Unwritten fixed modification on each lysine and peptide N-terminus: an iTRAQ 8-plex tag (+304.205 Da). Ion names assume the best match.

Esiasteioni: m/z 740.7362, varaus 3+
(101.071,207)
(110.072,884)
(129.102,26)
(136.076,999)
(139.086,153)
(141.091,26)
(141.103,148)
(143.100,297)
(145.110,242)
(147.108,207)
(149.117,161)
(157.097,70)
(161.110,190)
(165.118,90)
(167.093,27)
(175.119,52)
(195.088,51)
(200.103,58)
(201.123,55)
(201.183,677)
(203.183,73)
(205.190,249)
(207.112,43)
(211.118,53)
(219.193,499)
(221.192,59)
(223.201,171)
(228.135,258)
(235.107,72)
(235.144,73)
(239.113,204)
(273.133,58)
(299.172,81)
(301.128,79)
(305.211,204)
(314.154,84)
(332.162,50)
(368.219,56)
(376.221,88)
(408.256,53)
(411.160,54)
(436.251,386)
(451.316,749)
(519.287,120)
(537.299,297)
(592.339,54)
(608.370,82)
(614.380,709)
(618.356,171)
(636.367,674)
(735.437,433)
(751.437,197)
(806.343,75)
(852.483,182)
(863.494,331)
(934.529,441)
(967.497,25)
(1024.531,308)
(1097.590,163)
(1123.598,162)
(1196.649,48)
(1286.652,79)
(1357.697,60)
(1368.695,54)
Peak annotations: [(451.316, "y1"), (614.380, "y2"), (751.437, "y3"), (376.221, "y3^2"), (852.483, "y4"), (967.497, "y5"), (1024.531, "y6"), (1123.598, "y7"), (1286.652, "y8"), (1357.697, "y9"), (436.251, "b1"), (537.299, "b2"), (636.367, "b3"), (735.437, "b4"), (863.494, "b5"), (934.529, "b6"), (1097.590, "b7"), (1196.649, "b8"), (1368.695, "b10"), (519.287, "b2-H2O"), (618.356, "b3-H2O"), (408.256, "a1"), (608.370, "a3"), (129.102, "int VG-CO"), (157.097, "int VG"), (200.103, "int QA"), (201.123, "int TV"), (207.112, "int AY-CO"), (211.118, "int TH-CO"), (228.135, "int VQ"), (235.107, "int AY"), (239.113, "int TH"), (273.133, "int HY-CO"), (299.172, "int VQA"), (301.128, "int HY"), (411.160, "int GDTH"), (101.071, "Q immonium"), (110.072, "H immonium"), (136.076, "Y immonium"), (305.211, "intact tag")]
Leading candidate: MTVVQAYVGDTHYK
Conf.: very strong
Modifications: only the fixed ones
Formula: C86[13C]14H158N24[15N]2O28S
Error: -0.1 ppm
Cleavages seen: 13 of 13
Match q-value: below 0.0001

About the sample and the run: Species sampled: Acanthochromis polyacanthus. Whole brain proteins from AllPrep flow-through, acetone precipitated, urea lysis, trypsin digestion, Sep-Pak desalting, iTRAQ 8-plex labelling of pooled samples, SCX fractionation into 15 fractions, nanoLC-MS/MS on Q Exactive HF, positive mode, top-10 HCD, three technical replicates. Experimental condition: material: whole brain; time: juvenile, 5 weeks old; extract: protein, tryptic peptides, SCX fractionated; mixed channels: control and elevated CO2 (short-term, long-term, inter-generational) for sensitive and tolerant parental phenotypes. Enzyme used for proteolysis: trypsin. Acquisition instrument: Q Exactive HF.